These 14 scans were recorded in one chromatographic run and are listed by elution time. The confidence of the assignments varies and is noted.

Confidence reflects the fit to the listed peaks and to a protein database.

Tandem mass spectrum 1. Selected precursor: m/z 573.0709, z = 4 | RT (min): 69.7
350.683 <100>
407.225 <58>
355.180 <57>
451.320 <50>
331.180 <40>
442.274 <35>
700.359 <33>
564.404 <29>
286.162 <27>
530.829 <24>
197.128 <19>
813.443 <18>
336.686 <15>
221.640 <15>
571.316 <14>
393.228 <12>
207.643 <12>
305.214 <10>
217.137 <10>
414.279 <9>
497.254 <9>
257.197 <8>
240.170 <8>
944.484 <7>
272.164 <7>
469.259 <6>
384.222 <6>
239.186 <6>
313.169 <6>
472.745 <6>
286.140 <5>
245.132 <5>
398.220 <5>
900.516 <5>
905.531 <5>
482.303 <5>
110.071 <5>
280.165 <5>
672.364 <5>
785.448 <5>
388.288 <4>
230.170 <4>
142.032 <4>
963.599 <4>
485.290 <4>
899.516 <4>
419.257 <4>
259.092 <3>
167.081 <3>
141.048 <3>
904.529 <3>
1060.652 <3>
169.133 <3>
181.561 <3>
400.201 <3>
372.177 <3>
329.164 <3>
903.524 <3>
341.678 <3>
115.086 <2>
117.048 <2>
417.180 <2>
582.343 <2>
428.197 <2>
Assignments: 442.274 -> y4 | 221.640 -> y4 2+ | 571.316 -> y5 +E | 286.162 -> y5 2+ | 672.364 -> y6 +T | 336.686 -> y6 2+ | 785.448 -> y7 +L | 393.228 -> y7 2+ | 384.222 -> y7-H2O 2+ | 305.214 -> intact tag
Top candidate: (+304.21)-GNMRAQQSAVRLTEIGPR with an M+1 precursor
Assignment confidence: 65%

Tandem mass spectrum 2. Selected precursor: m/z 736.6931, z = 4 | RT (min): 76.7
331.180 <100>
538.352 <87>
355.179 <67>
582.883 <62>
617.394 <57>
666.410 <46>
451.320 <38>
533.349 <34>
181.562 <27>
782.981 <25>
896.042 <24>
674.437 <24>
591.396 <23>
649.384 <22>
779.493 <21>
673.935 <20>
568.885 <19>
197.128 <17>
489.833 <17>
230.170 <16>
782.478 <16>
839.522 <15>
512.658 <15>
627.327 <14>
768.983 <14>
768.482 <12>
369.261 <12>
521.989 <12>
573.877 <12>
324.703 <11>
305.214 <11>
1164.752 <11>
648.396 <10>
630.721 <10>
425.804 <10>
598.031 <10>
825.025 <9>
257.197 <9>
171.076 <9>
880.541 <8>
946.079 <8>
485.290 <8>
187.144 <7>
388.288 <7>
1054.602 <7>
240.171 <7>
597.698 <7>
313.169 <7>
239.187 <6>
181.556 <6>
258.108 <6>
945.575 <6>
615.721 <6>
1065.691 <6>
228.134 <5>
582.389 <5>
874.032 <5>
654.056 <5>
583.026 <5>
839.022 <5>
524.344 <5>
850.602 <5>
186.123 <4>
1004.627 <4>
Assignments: 451.320 -> y1 +K(+304.21) | 850.602 -> b2 +(+304.21)-IK(+304.21) | 425.804 -> b2 2+ | 489.833 -> b3 2+ +Q | 1065.691 -> b4 +S | 533.349 -> b4 2+ | 1164.752 -> b5 +V | 582.883 -> b5 2+ | 524.344 -> b4-H2O 2+ | 573.877 -> b5-H2O 2+ | 305.214 -> intact tag
Top candidate: (+304.21)-IK(+304.21)QSVGNK(+304.21)SM(+15.99)SFPTGK(+304.21) with an M+2 precursor
Assignment confidence: 45%

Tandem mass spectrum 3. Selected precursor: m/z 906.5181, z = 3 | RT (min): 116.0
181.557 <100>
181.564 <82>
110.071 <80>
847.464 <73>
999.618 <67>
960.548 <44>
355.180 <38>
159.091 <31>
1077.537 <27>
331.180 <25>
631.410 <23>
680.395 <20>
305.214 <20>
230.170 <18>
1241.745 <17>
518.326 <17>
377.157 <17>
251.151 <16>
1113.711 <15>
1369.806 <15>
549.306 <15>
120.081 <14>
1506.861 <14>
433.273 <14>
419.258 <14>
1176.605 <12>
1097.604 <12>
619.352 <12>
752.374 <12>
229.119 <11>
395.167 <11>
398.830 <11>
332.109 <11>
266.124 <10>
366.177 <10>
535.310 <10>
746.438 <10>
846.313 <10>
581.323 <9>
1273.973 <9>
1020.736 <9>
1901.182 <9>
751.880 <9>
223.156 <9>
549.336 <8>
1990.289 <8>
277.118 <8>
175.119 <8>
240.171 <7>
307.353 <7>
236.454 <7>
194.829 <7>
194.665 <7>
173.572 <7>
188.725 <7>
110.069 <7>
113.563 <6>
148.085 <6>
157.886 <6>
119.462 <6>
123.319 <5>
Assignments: 175.119 -> y1 +R | 999.618 -> y9 | 1241.745 -> y11 +EI | 1369.806 -> y12 +Q | 1506.861 -> y13 +H | 433.273 -> b1 +(+304.21)-Q | 619.352 -> b2 +W | 847.464 -> b4 +LD | 960.548 -> b5 +L | 1097.604 -> b6 +H | 549.306 -> b6 2+ | 366.177 -> int. DLH | 377.157 -> int. HQE-H2O | 395.167 -> int. HQE | 110.071 -> imm(H) | 159.091 -> imm(W) | 305.214 -> intact tag
Top candidate: (+304.21)-QWLDLHLHQEIPTSLLILSR with an M+1 precursor
Assignment confidence: 98%

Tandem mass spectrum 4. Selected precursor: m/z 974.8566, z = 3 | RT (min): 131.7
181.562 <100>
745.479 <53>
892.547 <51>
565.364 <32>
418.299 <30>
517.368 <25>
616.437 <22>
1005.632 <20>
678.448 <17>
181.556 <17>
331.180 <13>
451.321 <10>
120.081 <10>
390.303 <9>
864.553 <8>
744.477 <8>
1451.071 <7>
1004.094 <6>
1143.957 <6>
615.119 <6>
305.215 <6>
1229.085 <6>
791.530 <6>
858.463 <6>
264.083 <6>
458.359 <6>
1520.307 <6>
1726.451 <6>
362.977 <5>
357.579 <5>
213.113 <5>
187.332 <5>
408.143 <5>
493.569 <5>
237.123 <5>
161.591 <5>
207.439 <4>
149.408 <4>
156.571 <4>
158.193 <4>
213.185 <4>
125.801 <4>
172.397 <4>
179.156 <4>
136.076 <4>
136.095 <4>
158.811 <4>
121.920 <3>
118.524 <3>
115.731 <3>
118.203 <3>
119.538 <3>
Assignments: 451.321 -> y1 +K(+304.21) | 565.364 -> y2 +N | 678.448 -> y3 +I | 791.530 -> y4 +L | 418.299 -> b1 +(+304.21)-I | 517.368 -> b2 +V | 616.437 -> b3 +V | 745.479 -> b4 +E | 892.547 -> b5 +F | 1005.632 -> b6 +L | 390.303 -> a1 | 864.553 -> a5 | 408.143 -> int. YED | 120.081 -> imm(F) | 136.076 -> imm(Y) | 305.215 -> intact tag
Top candidate: (+304.21)-IVVEFLQSNSDSTYEDLINK(+304.21)
Assignment confidence: 99%

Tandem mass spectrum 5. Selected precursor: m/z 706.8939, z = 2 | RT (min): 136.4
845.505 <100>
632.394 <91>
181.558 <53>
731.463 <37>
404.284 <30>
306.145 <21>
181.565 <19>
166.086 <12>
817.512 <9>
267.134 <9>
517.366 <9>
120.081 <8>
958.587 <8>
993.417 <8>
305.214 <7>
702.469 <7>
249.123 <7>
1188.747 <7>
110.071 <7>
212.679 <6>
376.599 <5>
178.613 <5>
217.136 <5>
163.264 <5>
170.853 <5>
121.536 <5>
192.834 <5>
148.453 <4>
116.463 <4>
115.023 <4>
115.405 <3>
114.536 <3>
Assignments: 166.086 -> y1 +F | 267.134 -> y2 +T | 404.284 -> b1 +(+304.21)-V | 517.366 -> b2 +L | 632.394 -> b3 +D | 731.463 -> b4 +V | 845.505 -> b5 +N | 958.587 -> b6 +L | 249.123 -> y2-H2O | 306.145 -> y3-H2O | 817.512 -> a5 | 120.081 -> imm(F) | 305.214 -> intact tag
Top candidate: (+304.21)-VLDVNLMGTF
Assignment confidence: 99%

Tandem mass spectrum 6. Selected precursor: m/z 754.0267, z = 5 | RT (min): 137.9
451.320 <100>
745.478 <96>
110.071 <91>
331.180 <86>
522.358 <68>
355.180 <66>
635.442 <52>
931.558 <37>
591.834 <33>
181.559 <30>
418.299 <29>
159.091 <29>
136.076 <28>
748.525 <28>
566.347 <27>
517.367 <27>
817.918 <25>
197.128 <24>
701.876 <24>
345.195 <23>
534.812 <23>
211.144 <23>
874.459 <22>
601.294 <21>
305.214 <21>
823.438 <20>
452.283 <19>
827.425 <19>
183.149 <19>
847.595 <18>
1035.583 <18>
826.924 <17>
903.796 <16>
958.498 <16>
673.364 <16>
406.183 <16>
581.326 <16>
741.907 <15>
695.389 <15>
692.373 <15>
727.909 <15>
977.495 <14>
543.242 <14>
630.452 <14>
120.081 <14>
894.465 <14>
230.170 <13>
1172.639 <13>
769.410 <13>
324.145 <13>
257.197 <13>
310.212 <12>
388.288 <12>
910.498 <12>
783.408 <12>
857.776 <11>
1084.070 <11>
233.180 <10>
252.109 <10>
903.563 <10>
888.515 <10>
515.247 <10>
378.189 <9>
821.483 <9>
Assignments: 451.320 -> y1 +K(+304.21) | 522.358 -> y2 +A | 635.442 -> y3 +L | 748.525 -> y4 +L | 847.595 -> y5 +V | 418.299 -> b1 +(+304.21)-L | 517.367 -> b2 +V | 630.452 -> b3 +I | 745.478 -> b4 +D | 931.558 -> b5 +W | 534.812 -> b6 2+ +H | 591.834 -> b7 2+ +N | 673.364 -> b8 2+ +Y | 701.876 -> b9 2+ +G | 783.408 -> b10 2+ +Y | 826.924 -> b11 2+ +S | 977.495 -> b14 2+ +IMG | 857.776 -> b20 3+ | 817.918 -> b11-H2O 2+ | 874.459 -> b12-H2O 2+ | 903.563 -> a5 | 183.149 -> int. PL-CO | 211.144 -> int. PL | 252.109 -> int. HN | 310.212 -> int. PLV | 324.145 -> int. WH | 406.183 -> int. HGPN | 110.071 -> imm(H) | 136.076 -> imm(Y) | 159.091 -> imm(W) | 305.214 -> intact tag | 827.425 -> b11 2+ M+1
Top candidate: (+304.21)-LVIDWHNYGYSIMGLVHGPNHPLVLLAK(+304.21) with an M+1 precursor
Assignment confidence: 95%

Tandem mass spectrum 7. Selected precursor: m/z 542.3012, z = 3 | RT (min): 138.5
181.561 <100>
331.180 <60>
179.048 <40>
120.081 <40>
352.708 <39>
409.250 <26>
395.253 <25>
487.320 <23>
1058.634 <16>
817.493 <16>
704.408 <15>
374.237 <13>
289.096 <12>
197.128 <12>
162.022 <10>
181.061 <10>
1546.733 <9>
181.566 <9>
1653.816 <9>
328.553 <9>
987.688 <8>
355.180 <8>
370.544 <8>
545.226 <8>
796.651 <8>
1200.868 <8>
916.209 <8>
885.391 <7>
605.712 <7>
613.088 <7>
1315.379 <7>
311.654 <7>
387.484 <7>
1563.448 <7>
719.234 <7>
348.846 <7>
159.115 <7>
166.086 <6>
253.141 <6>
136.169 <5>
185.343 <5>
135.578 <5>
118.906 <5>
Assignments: nothing assigned
Top candidate: none found

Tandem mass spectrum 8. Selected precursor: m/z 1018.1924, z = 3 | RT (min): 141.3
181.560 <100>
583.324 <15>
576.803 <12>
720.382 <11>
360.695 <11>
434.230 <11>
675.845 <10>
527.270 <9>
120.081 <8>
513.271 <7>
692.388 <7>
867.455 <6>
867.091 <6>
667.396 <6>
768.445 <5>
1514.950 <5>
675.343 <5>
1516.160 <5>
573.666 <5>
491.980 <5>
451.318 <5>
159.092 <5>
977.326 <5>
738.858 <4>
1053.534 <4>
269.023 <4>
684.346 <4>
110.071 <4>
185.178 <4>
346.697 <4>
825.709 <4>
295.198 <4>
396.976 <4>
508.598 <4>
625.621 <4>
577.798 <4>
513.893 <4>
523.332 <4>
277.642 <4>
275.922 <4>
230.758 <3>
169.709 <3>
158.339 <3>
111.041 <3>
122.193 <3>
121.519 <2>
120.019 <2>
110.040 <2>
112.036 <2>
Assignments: 451.318 -> y1 +K(+304.21) | 667.396 -> y3 +SE | 768.445 -> y4 +T | 583.324 -> b2 +(+304.21)-MF | 720.382 -> b3 +H | 360.695 -> b3 2+ | 867.455 -> b4 +F | 434.230 -> b4 2+ | 1053.534 -> b5 +W | 527.270 -> b5 2+ | 576.803 -> b6 2+ +V | 684.346 -> b8 2+ +NT | 675.343 -> b8-H2O 2+ | 692.388 -> a3 | 110.071 -> imm(H) | 120.081 -> imm(F) | 159.092 -> imm(W) | 675.845 -> b8-H2O 2+ M+1
Top candidate: (+304.21)-MFHFWVNTFFIPGPEETSEK(+304.21) with an M+1 precursor
Assignment confidence: 90%

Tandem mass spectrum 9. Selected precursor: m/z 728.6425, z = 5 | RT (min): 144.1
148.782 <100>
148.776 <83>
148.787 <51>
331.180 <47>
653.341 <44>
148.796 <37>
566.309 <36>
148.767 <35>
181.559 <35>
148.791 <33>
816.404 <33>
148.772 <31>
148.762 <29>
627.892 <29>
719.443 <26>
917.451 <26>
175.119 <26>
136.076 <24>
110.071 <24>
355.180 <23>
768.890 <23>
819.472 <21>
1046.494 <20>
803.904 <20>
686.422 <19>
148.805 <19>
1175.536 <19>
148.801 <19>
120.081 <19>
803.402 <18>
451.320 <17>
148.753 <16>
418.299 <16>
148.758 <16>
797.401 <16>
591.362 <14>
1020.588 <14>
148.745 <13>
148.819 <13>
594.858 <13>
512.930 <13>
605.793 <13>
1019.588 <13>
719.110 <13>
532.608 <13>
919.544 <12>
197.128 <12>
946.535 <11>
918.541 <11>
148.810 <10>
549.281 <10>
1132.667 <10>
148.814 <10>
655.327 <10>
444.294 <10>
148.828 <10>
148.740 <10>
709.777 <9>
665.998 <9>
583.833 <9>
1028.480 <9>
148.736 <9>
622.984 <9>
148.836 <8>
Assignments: 175.119 -> y1 +R | 444.294 -> y4 +GVI | 591.362 -> y5 +F | 819.472 -> y7 +EV | 918.541 -> y8 +V | 1019.588 -> y9 +T | 1132.667 -> y10 +L | 418.299 -> b1 +(+304.21)-I | 627.892 -> b8 2+ | 719.110 -> b14 3+ | 110.071 -> imm(H) | 120.081 -> imm(F) | 719.443 -> b14 3+ M+1 | 919.544 -> y8 M+1 | 1020.588 -> y9 M+1
Top candidate: (+304.21)-ILELLRPDPNTGK(+304.21)VHTLLTVEVFGVIR with an M+1 precursor
Assignment confidence: 90%

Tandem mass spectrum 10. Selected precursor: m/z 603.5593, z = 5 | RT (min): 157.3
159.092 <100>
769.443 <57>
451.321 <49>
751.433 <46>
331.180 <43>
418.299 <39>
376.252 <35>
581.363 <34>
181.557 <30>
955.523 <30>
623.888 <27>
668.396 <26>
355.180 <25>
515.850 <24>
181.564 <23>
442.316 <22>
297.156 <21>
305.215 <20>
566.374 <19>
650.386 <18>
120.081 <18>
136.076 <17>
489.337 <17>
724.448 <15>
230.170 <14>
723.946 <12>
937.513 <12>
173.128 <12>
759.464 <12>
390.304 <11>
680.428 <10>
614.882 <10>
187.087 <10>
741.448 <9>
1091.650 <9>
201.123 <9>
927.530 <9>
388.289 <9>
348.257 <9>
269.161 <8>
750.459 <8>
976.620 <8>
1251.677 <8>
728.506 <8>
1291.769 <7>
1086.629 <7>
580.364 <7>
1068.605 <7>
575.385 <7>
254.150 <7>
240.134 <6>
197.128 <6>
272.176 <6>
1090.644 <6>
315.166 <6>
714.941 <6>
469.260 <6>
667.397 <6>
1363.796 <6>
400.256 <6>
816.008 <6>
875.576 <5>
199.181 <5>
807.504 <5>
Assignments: 451.321 -> y1 +K(+304.21) | 442.316 -> y2 2+ +K(+304.21) | 515.850 -> y3 2+ +F | 566.374 -> y4 2+ +T | 623.888 -> y5 2+ +D | 680.428 -> y6 2+ +L | 723.946 -> y7 2+ +S | 759.464 -> y8 2+ +A | 816.008 -> y9 2+ +L | 418.299 -> b1 +(+304.21)-L | 581.363 -> b2 +Y | 668.396 -> b3 +S | 769.443 -> b4 +T | 955.523 -> b5 +W | 1068.605 -> b6 +I | 614.882 -> y5-H2O 2+ | 714.941 -> y7-H2O 2+ | 750.459 -> y8-H2O 2+ | 650.386 -> b3-H2O | 751.433 -> b4-H2O | 937.513 -> b5-H2O | 1251.677 -> b9-H2O | 390.304 -> a1 | 741.448 -> a4 | 927.530 -> a5 | 173.128 -> int. SI-CO | 201.123 -> int. SI | 315.166 -> int. IGGS | 120.081 -> imm(F) | 136.076 -> imm(Y) | 159.092 -> imm(W) | 305.215 -> intact tag | 724.448 -> y7 2+ M+1
Top candidate: (+304.21)-LYSTWIGGSILASLDTFK(+304.21)K(+304.21) with an M+1 precursor
Assignment confidence: 99%

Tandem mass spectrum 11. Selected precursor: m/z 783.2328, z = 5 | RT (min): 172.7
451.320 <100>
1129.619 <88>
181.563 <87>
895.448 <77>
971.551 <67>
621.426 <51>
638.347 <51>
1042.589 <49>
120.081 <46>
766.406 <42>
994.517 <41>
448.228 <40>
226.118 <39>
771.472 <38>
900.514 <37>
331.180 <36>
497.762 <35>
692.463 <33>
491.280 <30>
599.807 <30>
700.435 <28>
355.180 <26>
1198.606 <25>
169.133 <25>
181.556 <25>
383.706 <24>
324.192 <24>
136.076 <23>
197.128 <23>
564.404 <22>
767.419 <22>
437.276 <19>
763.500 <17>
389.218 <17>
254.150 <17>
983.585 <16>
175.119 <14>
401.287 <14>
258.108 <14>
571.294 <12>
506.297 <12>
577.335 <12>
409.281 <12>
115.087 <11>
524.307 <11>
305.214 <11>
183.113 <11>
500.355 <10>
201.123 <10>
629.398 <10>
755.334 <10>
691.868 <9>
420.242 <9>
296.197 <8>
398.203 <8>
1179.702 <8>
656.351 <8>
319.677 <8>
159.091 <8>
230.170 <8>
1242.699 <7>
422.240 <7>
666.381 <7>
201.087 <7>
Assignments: 451.320 -> y1 +K(+304.21) | 564.404 -> y2 +L | 621.426 -> y3 +G | 692.463 -> y4 +A | 763.500 -> y5 +A | 983.585 -> y7 +GY | 1179.702 -> y9 +PV | 420.242 -> b1 +(+304.21)-D | 491.280 -> b2 +A | 638.347 -> b3 +F | 766.406 -> b4 +Q | 895.448 -> b5 +E | 994.517 -> b6 +V | 1198.606 -> b8 +FG | 254.150 -> int. PVG | 258.108 -> int. GEA | 389.218 -> int. FGLA | 422.240 -> int. PQPV | 120.081 -> imm(F) | 136.076 -> imm(Y) | 305.214 -> intact tag | 767.419 -> b4 M+1
Top candidate: (+304.21)-DAFQEVFGLAVVVGEAGQSNIAPQPVGYAAGLK(+304.21) with an M+1 precursor
Assignment confidence: 85%

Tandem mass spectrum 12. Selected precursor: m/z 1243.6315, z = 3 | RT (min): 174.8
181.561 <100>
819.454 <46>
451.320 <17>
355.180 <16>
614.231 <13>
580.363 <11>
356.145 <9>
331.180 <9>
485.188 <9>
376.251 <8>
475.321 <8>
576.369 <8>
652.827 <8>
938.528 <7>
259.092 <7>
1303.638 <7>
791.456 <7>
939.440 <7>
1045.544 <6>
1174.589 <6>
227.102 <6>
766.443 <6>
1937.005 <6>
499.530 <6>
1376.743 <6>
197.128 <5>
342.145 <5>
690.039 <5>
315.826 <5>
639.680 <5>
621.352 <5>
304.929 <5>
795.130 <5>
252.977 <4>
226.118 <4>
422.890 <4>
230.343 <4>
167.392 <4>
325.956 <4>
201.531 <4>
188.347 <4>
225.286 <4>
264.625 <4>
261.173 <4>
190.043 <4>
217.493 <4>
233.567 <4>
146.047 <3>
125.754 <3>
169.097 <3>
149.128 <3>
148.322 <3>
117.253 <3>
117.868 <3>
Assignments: 451.320 -> y1 +K(+304.21) | 580.363 -> y2 +E | 766.443 -> y3 +W | 938.528 -> y5 +TA | 376.251 -> b1 +(+304.21)-A | 475.321 -> b2 +V | 576.369 -> b3 +T | 819.454 -> b5 +NE | 1045.544 -> b7 +PE | 1174.589 -> b8 +E | 1303.638 -> b9 +E | 791.456 -> a5 | 356.145 -> int. EPE | 485.188 -> int. EPEE | 614.231 -> int. PEEEE
Top candidate: (+304.21)-AVTNEPEEEELATLSEEEIAMAVTAWEK(+304.21) with an M+1 precursor
Assignment confidence: 90%

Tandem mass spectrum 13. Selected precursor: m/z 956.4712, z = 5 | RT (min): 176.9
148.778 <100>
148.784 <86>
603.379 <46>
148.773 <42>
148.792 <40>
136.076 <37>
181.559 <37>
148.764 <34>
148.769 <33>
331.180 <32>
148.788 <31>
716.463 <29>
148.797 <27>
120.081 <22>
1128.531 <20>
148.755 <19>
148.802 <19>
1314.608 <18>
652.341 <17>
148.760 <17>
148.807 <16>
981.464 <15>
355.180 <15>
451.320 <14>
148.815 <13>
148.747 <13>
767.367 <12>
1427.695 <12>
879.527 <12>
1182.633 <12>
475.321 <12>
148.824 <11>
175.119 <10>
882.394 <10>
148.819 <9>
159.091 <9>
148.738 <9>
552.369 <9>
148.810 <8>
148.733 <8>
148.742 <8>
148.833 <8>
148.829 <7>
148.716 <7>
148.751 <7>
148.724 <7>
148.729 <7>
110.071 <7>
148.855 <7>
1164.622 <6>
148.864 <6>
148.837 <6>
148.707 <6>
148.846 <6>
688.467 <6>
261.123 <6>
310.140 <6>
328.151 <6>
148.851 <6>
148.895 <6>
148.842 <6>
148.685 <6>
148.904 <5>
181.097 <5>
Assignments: 175.119 -> y1 +R | 652.341 -> y5 | 767.367 -> y6 +D | 882.394 -> y7 +D | 981.464 -> y8 +V | 1128.531 -> y9 +F | 1314.608 -> y10 +W | 1427.695 -> y11 +I | 475.321 -> b2 +(+304.21)-GL | 603.379 -> b3 +Q | 716.463 -> b4 +L | 879.527 -> b5 +Y | 1182.633 -> b8 +SSE | 1164.622 -> b8-H2O | 688.467 -> a4 | 310.140 -> int. EPT-H2O | 328.151 -> int. EPT | 120.081 -> imm(F) | 136.076 -> imm(Y) | 159.091 -> imm(W)
Top candidate: (+304.21)-GLQLYSSEPTEPYLSSQNYGELFSNQIIWFVDDTNVYR with an M+1 precursor
Assignment confidence: 35%
Also possible: (+304.21)-GLQLYSSEPTEPYLSSQNYGELFSN(+0.98)QIIWFVDDTNVYR (prob. 20%); (+304.21)-GLQLYSSEPTEPYLSSQN(+0.98)YGELFSNQIIWFVDDTNVYR (prob. 20%); (+304.21)-GLQLYSSEPTEPYLSSQNYGELFSNQ(+0.98)IIWFVDDTNVYR (prob. 5%)
Either deamidation, or the instrument picked a heavier isotope.

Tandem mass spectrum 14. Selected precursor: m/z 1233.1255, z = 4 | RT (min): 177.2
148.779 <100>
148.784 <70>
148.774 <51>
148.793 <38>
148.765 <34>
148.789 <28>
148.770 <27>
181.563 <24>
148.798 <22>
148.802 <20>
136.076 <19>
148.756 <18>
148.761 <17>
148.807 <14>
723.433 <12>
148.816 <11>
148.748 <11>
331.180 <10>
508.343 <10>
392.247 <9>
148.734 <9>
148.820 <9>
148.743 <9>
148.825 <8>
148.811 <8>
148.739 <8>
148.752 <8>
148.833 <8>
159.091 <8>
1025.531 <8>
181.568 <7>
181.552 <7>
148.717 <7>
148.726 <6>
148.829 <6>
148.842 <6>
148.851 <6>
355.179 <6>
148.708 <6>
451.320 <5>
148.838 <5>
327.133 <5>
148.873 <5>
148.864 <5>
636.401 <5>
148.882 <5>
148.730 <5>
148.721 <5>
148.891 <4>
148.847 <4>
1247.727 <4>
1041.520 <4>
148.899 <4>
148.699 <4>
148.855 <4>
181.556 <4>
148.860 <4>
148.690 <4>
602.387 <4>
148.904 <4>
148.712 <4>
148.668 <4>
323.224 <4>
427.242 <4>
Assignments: 451.320 -> y1 +K(+304.21) | 508.343 -> y2 +G | 636.401 -> y3 +Q | 723.433 -> y4 +S | 1247.727 -> y9 | 392.247 -> b1 +(+304.21)-S | 602.387 -> b3 +PL | 1041.520 -> b6 +M(+15.99)YE | 136.076 -> imm(Y) | 159.091 -> imm(W)
Top candidate: (+304.21)-SPLM(+15.99)YEWYQEYYVGAAHGLAGIYYYLMQPSLQVSQGK(+304.21) with an M+1 precursor
Assignment confidence: 40%
Also possible: (+304.21)-SPLMYEWYQEYYVGAAHGLAGIYYYLM(+15.99)QPSLQVSQGK(+304.21) with an M+1 precursor (prob. 15%)
Positional isomers that this scan does not fully resolve.

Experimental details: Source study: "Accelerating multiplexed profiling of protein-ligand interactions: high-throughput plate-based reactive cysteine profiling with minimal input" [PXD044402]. The sample was prepared from Homo sapiens. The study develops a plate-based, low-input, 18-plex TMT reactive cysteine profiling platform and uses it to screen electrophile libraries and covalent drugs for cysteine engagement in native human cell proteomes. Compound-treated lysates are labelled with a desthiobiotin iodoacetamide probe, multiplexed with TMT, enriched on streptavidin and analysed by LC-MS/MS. HEK293T lysate (10–20 µg) treated with compounds (50 µM, 1 h), DBIA probe labelling, SP3 one-pot digestion (Lys-C/trypsin), TMT 18-plex labelling, streptavidin enrichment of probe-labelled cysteine peptides, fractionation, Orbitrap Eclipse LC-MS/MS. Conditions of this sample: strain: HEK293T; material: cell lysate; extract: DBIA-labelled cysteine peptides, streptavidin enrichment. Protease used: trypsin. Data were collected with HCD fragmentation on Orbitrap Eclipse.